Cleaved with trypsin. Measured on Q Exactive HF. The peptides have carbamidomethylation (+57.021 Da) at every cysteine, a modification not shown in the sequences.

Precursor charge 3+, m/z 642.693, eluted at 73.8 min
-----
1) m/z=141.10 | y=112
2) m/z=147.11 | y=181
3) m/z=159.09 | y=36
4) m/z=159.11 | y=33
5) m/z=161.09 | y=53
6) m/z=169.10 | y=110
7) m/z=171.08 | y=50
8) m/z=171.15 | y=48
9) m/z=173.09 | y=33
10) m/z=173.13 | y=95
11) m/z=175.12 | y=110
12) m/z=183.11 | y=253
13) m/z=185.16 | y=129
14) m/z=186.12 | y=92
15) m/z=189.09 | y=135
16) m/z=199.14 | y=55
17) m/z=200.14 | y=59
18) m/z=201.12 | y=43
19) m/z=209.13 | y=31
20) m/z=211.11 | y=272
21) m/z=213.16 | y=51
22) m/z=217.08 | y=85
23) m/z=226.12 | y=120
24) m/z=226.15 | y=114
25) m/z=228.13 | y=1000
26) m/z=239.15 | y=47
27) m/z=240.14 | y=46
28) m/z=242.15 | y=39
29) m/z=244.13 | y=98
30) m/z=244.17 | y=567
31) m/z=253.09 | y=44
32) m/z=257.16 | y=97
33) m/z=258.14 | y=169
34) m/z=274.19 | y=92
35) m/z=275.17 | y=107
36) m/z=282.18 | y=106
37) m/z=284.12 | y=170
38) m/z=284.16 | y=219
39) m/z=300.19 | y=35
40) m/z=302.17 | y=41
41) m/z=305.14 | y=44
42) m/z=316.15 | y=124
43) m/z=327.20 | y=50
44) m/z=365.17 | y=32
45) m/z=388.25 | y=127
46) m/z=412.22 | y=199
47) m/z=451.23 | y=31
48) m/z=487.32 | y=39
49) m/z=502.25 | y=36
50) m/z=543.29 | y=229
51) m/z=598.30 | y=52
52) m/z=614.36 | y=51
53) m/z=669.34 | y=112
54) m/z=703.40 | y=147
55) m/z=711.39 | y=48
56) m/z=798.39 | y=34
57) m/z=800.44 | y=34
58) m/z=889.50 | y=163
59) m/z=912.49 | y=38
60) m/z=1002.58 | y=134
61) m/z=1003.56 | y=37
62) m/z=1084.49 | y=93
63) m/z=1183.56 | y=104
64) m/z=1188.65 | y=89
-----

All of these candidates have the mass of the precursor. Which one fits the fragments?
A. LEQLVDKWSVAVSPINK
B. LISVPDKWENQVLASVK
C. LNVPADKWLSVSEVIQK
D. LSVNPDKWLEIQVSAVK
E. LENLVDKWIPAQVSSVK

Chosen: C (LNVPADKWLSVSEVIQK).

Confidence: 0.99
Peak identities:
m/z 228.13: b2
m/z 244.17: y4++
m/z 211.11: b2-NH3
m/z 183.11: internal-LS-H2O
m/z 412.22: internal-PADK
m/z 147.11: y1
m/z 284.12: internal-PAD
m/z 258.14: y2-NH3
m/z 889.50: y8
m/z 703.40: y6
m/z 189.09: internal-SE-CO
m/z 1002.58: y9
m/z 185.16: internal-VI-CO
m/z 388.25: y3
m/z 316.15: internal-VSE
m/z 141.10: internal-PA-CO
m/z 169.10: internal-PA
m/z 275.17: y2
m/z 282.18: internal-LSV-H2O
m/z 244.13: internal-DK
m/z 257.16: y2-H2O
m/z 173.13: internal-LS-CO
m/z 1188.65: y10
m/z 217.08: internal-SE
m/z 200.14: a2
m/z 598.30: internal-PADKW
m/z 213.16: internal-VI
m/z 327.20: b3
m/z 201.12: internal-LS
m/z 242.15: internal-IQ
m/z 487.32: y4
m/z 159.09: immonium W
m/z 300.19: internal-LSV
m/z 800.44: y14++